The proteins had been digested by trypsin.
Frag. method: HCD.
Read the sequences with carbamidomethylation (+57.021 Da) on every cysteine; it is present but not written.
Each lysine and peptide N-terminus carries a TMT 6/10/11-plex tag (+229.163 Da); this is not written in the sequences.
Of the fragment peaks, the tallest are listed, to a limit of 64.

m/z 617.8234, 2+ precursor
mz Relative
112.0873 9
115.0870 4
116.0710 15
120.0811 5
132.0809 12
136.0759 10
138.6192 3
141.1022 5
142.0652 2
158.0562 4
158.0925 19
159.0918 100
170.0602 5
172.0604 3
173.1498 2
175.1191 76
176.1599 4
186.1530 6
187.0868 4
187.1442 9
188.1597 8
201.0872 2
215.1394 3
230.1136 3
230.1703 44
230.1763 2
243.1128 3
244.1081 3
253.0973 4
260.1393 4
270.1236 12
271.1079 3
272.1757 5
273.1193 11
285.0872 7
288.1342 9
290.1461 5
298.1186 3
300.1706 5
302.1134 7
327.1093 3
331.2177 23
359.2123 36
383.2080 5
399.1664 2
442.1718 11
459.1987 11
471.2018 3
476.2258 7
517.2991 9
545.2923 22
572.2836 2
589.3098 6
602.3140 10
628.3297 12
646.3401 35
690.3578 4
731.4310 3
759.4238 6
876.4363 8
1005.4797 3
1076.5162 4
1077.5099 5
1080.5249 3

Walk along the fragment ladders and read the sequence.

Since the precursor at m/z 617.8234 has charge 2+, its neutral mass is 1233.632 Da.

For the y series, read from the C-terminus and start from water plus a proton (19.018):
y1 175.1191: +156.1013 = R
y2 290.1461: +115.0270 = D
y3 476.2258: +186.0797 = W
y4 589.3098: +113.0840 = L/I
y5 690.3578: +101.0480 = T
y6 876.4363: +186.0785 = W
Mass difference, last y ion to MH+: 358.20 = E with the terminal +229.16

From a start of one proton (1.007), the b ions read from the N-terminal end:
b1 359.2123: +358.2050 = E with the terminal +229.16
b2 545.2923: +186.0800 = W
b3 646.3401: +101.0478 = T
b4 759.4238: +113.0837 = L/I
What is left from the last b ion to MH+ less water: 457.21 = residues not identified by this step

Matched to EWTLWDR, 1233.635 Da calc. Caveat: nothing in these steps tells L from I.

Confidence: 0.99
Fragment assignments:
y1	175.1191
y2	290.1461
y3	476.2258
y4	589.3098
y5	690.3578
y6	876.4363
b1	359.2123
b2	545.2923
b3	646.3401
b4	759.4238
y1-NH3	158.0925
y2-NH3	273.1193
y3-NH3	459.1987
y4-NH3	572.2836
b3-H2O	628.3297
a1	331.2177
a2	517.2991
a4	731.4310
internal-TL-CO	187.1442
internal-TL	215.1394
internal-WT-CO	260.1393
internal-WT-H2O	270.1236
internal-LW-CO	272.1757
internal-WT	288.1342
internal-LW	300.1706
internal-WD	302.1134
immonium R-NH3	112.0873
immonium W	159.0918
cleaved tag	230.1703